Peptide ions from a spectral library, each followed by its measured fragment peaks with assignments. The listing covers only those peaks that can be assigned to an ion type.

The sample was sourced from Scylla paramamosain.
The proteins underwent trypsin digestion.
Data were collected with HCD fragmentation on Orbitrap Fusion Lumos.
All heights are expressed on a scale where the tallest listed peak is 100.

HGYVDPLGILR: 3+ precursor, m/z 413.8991
110.071: 36 (imm. H)
112.087: 3 (imm. R-NH3)
136.076: 5 (imm. Y)
143.118: 14 (internal-LG-CO)
157.108: 1 (y1-H2O)
158.092: 11 (y1-NH3)
167.093: 6 (a2)
171.113: 7 (internal-LG)
175.119: 40 (y1)
183.149: 10 (internal-PL-CO)
193.097: 5 (internal-GY-CO)
195.087: 48 (b2)
211.144: 2 (internal-PL)
221.092: 4 (internal-GY)
268.165: 4 (internal-PLG)
271.176: 27 (y2-NH3)
284.197: 5 (internal-LGI)
288.203: 11 (y2)
320.160: 2 (internal-GYV)
330.156: 4 (a3)
340.140: 28 (b3-H2O)
358.151: 41 (b3)
401.287: 6 (y3)
429.224: 10 (a4)
441.282: 6 (y4-NH3)
457.219: 28 (b4)
458.308: 100 (y4)
544.250: 2 (a5)
554.235: 13 (b5-H2O)
571.392: 22 (y5)
572.245: 60 (b5)
668.444: 8 (y6)
669.298: 2 (b6)
Posterior probability: 0.99

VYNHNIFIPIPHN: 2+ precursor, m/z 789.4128
110.071: 100 (imm. H)
120.081: 31 (imm. F)
136.076: 42 (imm. Y)
235.143: 10 (a2)
252.109: 45 (y2-H2O)
253.093: 12 (y2-NH3)
263.139: 7 (b2)
270.120: 55 (y2)
349.162: 12 (y3-H2O)
350.145: 8 (y3-NH3)
365.193: 6 (internal-HNI)
366.152: 11 (internal-NHN)
367.172: 84 (y3)
375.202: 9 (internal-NIF)
479.236: 7 (internal-NHNI)
486.244: 18 (a4)
512.261: 7 (internal-HNIF)
514.241: 14 (b4)
529.214: 7 (internal-YNHN)
577.308: 11 (y5)
600.287: 10 (a5)
611.256: 15 (b5-NH3)
628.283: 38 (b5)
713.373: 9 (a6)
724.338: 10 (b6-NH3)
741.367: 29 (b6)
860.440: 7 (a7)
871.406: 10 (b7-NH3)
888.435: 30 (b7)
984.493: 5 (b8-NH3)
1001.518: 16 (b8)
Posterior probability: 0.99

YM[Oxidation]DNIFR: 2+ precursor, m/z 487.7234
112.087: 1 (imm. R-NH3)
120.081: 7 (imm. F)
136.076: 100 (imm. Y)
158.092: 5 (y1-NH3)
175.119: 24 (y1)
200.139: 3 (internal-NI-CO)
228.134: 2 (internal-NI)
233.165: 1 (internal-IF-CO)
247.108: 10 (b2-CH4SO)
261.160: 1 (internal-IF)
263.070: 3 (internal-M[Oxidation]D)
305.161: 15 (y2-NH3)
311.106: 2 (b2)
322.188: 19 (y2)
343.161: 5 (internal-DNI)
362.135: 3 (b3-CH4SO)
377.113: 2 (internal-M[Oxidation]DN)
418.245: 2 (y3-NH3)
426.133: 1 (b3)
435.272: 10 (y3)
455.725: 5 (p-CH4SO++)
476.178: 1 (b4-CH4SO)
532.288: 7 (y4-NH3)
549.314: 44 (y4)
589.262: 1 (b5-CH4SO)
646.331: 2 (y5-H2O)
647.315: 5 (y5-NH3)
664.341: 56 (y5)
747.378: 52 (y6-CH4SO)
793.364: 1 (y6-H2O)
811.377: 9 (y6)
Posterior probability: 0.99

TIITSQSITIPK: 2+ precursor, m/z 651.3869
101.071: 8 (imm. Q)
129.102: 20 (y1-H2O)
130.086: 4 (y1-NH3)
147.113: 7 (y1)
187.144: 100 (a2)
197.128: 8 (b2-H2O)
215.139: 39 (b2)
226.155: 6 (y2-H2O)
244.165: 33 (y2)
284.161: 7 (internal-ITS-H2O)
302.171: 3 (internal-ITS)
328.223: 4 (b3)
357.249: 3 (y3)
404.177: 4 (internal-TSQS)
430.229: 3 (internal-ITSQ)
458.296: 4 (y4)
658.414: 3 (y6)
713.383: 6 (b7-H2O)
873.502: 6 (y8)
974.552: 7 (y9)
Posterior probability: 0.99